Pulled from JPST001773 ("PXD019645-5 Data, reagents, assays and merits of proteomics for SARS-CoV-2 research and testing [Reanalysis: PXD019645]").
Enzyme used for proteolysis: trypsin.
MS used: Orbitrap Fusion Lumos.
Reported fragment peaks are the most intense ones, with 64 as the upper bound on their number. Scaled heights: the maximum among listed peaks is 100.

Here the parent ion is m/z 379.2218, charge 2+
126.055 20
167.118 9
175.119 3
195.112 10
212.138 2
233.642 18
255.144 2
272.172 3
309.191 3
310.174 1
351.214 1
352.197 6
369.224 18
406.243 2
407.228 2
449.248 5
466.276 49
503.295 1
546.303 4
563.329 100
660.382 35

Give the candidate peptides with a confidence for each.
PPPPPPR
Confidence in the match: very high, 99%

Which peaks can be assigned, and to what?
y1 = 175.119; y2 = 272.172; y3 = 369.224; y4 = 466.276; y4++ = 233.642; y5 = 563.329; y6 = 660.382; b2 = 195.112; y2-NH3 = 255.144; y3-H2O = 351.214; y3-NH3 = 352.197; y4-NH3 = 449.248; y5-NH3 = 546.303; a2 = 167.118

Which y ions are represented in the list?
y1, y2, y3, y4, y5 and y6.

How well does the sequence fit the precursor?
The calculated m/z comes out at 379.2214, for an error of +1.0 ppm.

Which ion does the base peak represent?
Ion: y5. m/z: 563.329. Corresponds to the last 5 residues (PPPPR), charge 1+.